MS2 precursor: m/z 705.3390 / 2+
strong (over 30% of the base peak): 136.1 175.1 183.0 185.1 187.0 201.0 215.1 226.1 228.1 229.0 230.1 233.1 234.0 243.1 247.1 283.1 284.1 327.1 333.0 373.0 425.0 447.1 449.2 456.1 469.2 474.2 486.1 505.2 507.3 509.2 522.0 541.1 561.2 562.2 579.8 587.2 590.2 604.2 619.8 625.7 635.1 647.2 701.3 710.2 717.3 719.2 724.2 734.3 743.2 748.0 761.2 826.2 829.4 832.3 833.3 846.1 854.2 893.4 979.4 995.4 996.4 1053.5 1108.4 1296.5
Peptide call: LDEGYDLVSGWR
P(correct): 99%
Mods: none; Formula: C63H92N16O21; Precursor mass error: +0.8 ppm; Matched intensity: 24%; Bonds covered: 8 of 11; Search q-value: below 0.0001; Protein match: Glycosyl transferase, family 2 (Tery_4095, Q10XC1); Neutral mass: 1408.663 Da; Stretches of unproven order: E3-G4, S9-W11
Peak labels: immonium Y at 136.1; y_1 at 175.1; a_2 at 201.0; b_2 at 229.0; y_4 at 505.2; y_5 at 604.2; y_6 at 717.3; y_7 at 832.3; y_7+i at 833.3; y_8 at 995.4; y_8+i at 996.4; y_11 at 1296.5

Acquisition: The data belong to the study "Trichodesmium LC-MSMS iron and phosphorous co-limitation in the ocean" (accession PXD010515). The origin of the sample is Trichodesmium erythraeum IMS101. Sample details: strain: IMS101. The digest was prepared with trypsin. The mass spectrometer used for acquisition was Orbitrap Fusion. Fragment masses are of low resolution, good to about 0.5 m/z.